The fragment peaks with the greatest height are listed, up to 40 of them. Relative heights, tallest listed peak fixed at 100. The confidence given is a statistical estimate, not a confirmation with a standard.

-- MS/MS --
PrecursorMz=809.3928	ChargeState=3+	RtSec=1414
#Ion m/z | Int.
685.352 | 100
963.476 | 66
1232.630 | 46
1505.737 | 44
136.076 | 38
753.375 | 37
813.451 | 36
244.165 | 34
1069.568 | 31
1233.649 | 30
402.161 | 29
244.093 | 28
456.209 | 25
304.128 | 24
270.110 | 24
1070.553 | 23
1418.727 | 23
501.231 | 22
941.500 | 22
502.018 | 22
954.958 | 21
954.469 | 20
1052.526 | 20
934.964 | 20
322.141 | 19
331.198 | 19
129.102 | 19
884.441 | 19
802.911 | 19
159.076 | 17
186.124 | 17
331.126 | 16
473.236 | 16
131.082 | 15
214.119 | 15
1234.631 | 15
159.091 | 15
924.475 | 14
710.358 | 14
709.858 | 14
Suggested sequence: ASENVGTYVSWYQQKPEQSPK
Est. probability: 0.99
PTMs: none; Precursor mass error: +0.6 ppm; Bonds covered: 15 of 20; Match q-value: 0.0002; Observed mass: 2425.157 Da; Stretches of unproven order: A1-S2, E3-N4, P16-Q18, P20-K21
Annotation: 244.165: y2, 331.198: y3, 685.352: y6, 813.451: y7, 941.500: y8, 1069.568: y9, 1232.630: y10, 709.858: y11++, 1505.737: y12, 753.375: y12++, 802.911: y13++, 884.441: y14++, 934.964: y15++, 963.476: y16++, 159.076: b2, 402.161: b4, 501.231: b5, 129.102: y1-H2O, 924.475: y8-NH3, 954.469: y16-H2O++, 954.958: y16-NH3++, 270.110: b3-H2O, 131.082: a2, 473.236: a5, 186.124: internal-NV-CO, 214.119: internal-NV, 244.093: internal-EN, 304.128: internal-GTY-H2O, 322.141: internal-GTY, 331.126: internal-SEN, 136.076: immonium Y, 159.091: immonium W, 710.358: y11++ M+1

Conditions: Digestion: trypsin. These are HCD spectra acquired on Orbitrap Fusion Lumos.